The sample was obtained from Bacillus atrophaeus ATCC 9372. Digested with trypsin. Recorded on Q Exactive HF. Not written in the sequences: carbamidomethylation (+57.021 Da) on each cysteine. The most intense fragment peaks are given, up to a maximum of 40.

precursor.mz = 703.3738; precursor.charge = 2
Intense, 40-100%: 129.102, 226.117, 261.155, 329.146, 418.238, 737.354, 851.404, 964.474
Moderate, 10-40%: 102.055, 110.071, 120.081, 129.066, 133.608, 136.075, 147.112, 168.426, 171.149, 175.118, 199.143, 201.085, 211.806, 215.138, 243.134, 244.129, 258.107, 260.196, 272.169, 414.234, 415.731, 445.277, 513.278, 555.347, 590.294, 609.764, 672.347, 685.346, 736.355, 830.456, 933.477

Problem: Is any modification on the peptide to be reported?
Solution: No, none to report.

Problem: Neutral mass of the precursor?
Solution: 1404.733 Da, obtained as 2 × (m/z − 1.00728).

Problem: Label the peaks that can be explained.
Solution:
| m/z | ion |
|---|---|
| 120.081 | Imm-F |
| 171.149 | a2 |
| 175.118 | y1 |
| 199.143 | b2 |
| 226.117 | int(GVS-H2O) |
| 244.129 | int(GVS) |
| 329.146 | int(GDGV) |
| 418.238 | y4 |
| 555.347 | b5 |
| 590.294 | y6 |
| 737.354 | y7 |
| 851.404 | y8 |
| 964.474 | y9 |

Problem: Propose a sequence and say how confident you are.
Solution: VVDKINFGDGVSR (confidence 99%)